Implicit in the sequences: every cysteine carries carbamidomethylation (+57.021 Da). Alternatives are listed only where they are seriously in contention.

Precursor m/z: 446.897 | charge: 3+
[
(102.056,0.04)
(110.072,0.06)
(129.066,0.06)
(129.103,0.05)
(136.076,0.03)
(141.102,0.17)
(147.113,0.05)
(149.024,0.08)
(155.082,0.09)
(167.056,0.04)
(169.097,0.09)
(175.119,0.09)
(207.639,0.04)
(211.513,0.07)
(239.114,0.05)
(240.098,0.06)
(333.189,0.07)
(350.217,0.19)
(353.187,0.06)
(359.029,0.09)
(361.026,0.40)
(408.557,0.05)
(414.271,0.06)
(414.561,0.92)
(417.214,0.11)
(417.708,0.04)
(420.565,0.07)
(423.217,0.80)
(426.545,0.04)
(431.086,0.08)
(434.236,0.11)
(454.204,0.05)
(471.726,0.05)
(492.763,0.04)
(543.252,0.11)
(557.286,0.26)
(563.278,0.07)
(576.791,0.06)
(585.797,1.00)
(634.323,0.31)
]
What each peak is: E immonium = 102.056, a2 = 141.102, b2 = 169.097, y1 = 175.119, y3 = 333.189, y4-NH3 = 417.214, y12+++ = 423.217, y4 = 434.236, y10++ = 557.286, y5 = 563.278, y11-H2O++ = 576.791, y11++ = 585.797, y12++ = 634.323
Assignment: APGPRPAEETTGR (confidence 99%)
Modified residues: none
Elemental formula: C55H91N19O20
Monoisotopic mass: 1337.6688 Da
Matched intensity: 52%
From protein: Mitogen-activated protein kinase kinase kinase 14 (MAP3K14, Q99558)
Protein positions: 697-709
Taxon: Homo sapiens
Precursor neutral mass: 1337.669 Da

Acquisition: The sample under study is from Homo sapiens. Recorded for this sample: strain: U2OS; material: cells; method: Q Exactive HF; fraction: F1. Digested with trypsin. Precursors were fragmented using HCD.